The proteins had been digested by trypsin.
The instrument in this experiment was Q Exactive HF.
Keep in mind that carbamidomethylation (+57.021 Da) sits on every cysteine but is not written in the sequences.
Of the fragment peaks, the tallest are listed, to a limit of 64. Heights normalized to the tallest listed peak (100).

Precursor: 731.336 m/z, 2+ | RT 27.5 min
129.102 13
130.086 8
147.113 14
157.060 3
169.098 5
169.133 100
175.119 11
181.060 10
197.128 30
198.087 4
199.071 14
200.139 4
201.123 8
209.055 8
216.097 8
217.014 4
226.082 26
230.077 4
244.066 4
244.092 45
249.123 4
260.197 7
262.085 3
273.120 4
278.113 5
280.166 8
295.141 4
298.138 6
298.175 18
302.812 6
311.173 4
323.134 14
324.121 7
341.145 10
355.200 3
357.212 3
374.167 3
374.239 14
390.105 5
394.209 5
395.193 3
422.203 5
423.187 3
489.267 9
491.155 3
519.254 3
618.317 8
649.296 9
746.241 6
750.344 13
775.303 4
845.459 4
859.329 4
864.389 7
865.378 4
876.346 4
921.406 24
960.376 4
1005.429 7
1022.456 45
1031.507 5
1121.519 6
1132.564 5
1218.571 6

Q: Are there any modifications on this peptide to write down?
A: No, nothing to report.

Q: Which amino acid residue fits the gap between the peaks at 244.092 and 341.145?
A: It works out to 97.053, which fits proline (P) (residue mass 97.053).

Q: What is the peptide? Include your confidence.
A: ENPVTGNTCDNIK
Match confidence: confident
Runners-up: n/a

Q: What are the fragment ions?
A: [(147.113, "y1"), (260.197, "y2"), (374.239, "y3"), (489.267, "y4"), (649.296, "y5"), (750.344, "y6"), (864.389, "y7"), (921.406, "y8"), (1022.456, "y9"), (1121.519, "y10"), (1218.571, "y11"), (244.092, "b2"), (341.145, "b3"), (129.102, "y1-H2O"), (130.086, "y1-NH3"), (357.212, "y3-NH3"), (1005.429, "y9-NH3"), (226.082, "b2-H2O"), (323.134, "b3-H2O"), (324.121, "b3-NH3"), (422.203, "b4-H2O"), (423.187, "b4-NH3"), (216.097, "a2"), (169.133, "PV-CO internal"), (197.128, "PV internal"), (201.123, "VT internal"), (262.085, "TC internal"), (273.120, "TGN internal"), (280.166, "PVT-H2O internal"), (298.175, "PVT internal"), (311.173, "NPV internal"), (355.200, "PVTG internal"), (374.167, "TGNT internal"), (390.105, "CDN internal"), (491.155, "NTCD internal")]
Probable co-eluting peptide: GDGTTGENITENVR (2+, m/z 731.84): y1 175.119, b3 230.077, y5 618.317, y9 1031.507, y10 1132.564